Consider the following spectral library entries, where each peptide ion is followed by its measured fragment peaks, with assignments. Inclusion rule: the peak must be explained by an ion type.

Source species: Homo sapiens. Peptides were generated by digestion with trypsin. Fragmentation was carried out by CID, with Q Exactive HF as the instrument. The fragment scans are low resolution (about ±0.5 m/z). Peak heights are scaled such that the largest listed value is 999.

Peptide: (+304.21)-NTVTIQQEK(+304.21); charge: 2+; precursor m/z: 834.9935
419.30(204) (b(1))
451.31(859) (y(1))
452.25(158) (y(1) isotope)
520.28(250) (b(2))
580.35(289) (y(2))
591.39(99) (a(3))
619.39(572) (b(3))
690.42(81) (y(3)-H2O)
691.45(199) (y(3)-NH3)
692.39(96) (y(3)-NH3 isotope)
702.39(156) (b(4)-H2O)
708.41(304) (y(3))
709.44(81) (y(3) isotope)
720.37(539) (b(4))
805.52(128) (a(5))
815.53(389) (b(5)-H2O)
826.24(999) (p-H2O++)
949.53(281) (y(5))
950.55(86) (y(5) isotope)
961.59(335) (b(6))
1050.62(771) (y(6))
1051.57(131) (y(6) isotope)
1089.62(234) (b(7))
1149.64(268) (y(7))
1218.60(489) (b(8))
1219.58(104) (b(8) isotope)
1250.62(192) (y(8))
Certainty: 0.99

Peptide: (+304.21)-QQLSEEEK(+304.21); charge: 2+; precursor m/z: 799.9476
405.33(74) (a(1))
433.30(460) (b(1) or y(1)-H2O)
451.28(509) (y(1))
452.14(74) (y(1) isotope)
561.28(516) (b(2))
580.31(385) (y(2))
646.53(197) (a(3))
674.43(728) (b(3))
675.43(115) (b(3) isotope)
691.42(100) (y(3)-H2O)
709.37(542) (y(3))
710.28(80) (y(3) isotope)
761.48(242) (b(4))
762.44(78) (b(4) isotope)
791.18(999) (p-H2O++)
838.47(283) (y(4))
872.48(72) (b(5)-H2O)
890.50(482) (b(5))
891.43(124) (b(5) isotope)
925.43(816) (y(5))
926.46(173) (y(5) isotope)
1019.50(411) (b(6))
1020.47(134) (b(6) isotope)
1038.57(480) (y(6))
1039.54(103) (y(6) isotope)
1148.55(727) (b(7))
1166.61(396) (y(7))
1167.58(102) (y(7) isotope)
Certainty: 0.99

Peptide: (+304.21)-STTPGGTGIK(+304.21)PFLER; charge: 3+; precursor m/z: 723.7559
392.32(103) (b(1))
493.33(112) (b(2))
566.41(112) (a(3))
576.27(92) (b(3)-H2O)
594.31(322) (b(3))
595.37(90) (b(3) isotope)
632.36(89) (y(8)++)
644.32(106) (y(5)-NH3)
661.32(478) (y(5))
755.15(999) (b(10)++)
788.71(598) (y(12)++)
877.24(95) (b(12)++)
997.87(445) (b(14)++)
1093.62(105) (y(6))
1575.83(110) (y(12))
Certainty: 0.99

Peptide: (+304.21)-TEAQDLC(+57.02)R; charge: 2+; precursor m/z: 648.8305
318.10(60) (y(2)-NH3)
406.24(68) (b(1))
431.17(38) (y(3)-NH3)
448.24(828) (y(3))
449.21(72) (y(3) isotope)
535.34(195) (b(2))
563.27(32) (y(4))
606.43(80) (b(3))
640.04(371) (p-H2O++)
734.46(76) (b(4))
762.31(234) (y(6))
763.30(35) (y(6) isotope)
849.41(999) (b(5))
850.42(133) (b(5) isotope)
891.39(98) (y(7))
962.48(166) (b(6))
963.41(31) (b(6) isotope)
1122.55(92) (b(7))
1123.52(32) (b(7) isotope)
Certainty: 0.99

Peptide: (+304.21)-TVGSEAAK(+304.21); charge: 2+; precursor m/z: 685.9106
378.28(57) (a(1))
406.30(607) (b(1))
451.36(678) (y(1))
477.29(82) (a(2))
487.32(168) (b(2)-H2O)
505.33(447) (b(2))
522.35(458) (y(2))
562.39(185) (b(3))
593.38(664) (y(3))
594.31(54) (y(3) isotope)
649.44(150) (b(4))
676.81(629) (p-H2O++)
722.47(165) (y(4))
760.32(92) (b(5)-H2O)
778.45(543) (b(5))
779.48(96) (b(5) isotope)
809.46(190) (y(5))
849.48(504) (b(6))
866.48(999) (y(6))
867.51(127) (y(6) isotope)
920.45(493) (b(7))
921.43(121) (b(7) isotope)
965.55(672) (y(7))
966.48(146) (y(7) isotope)
Certainty: 0.99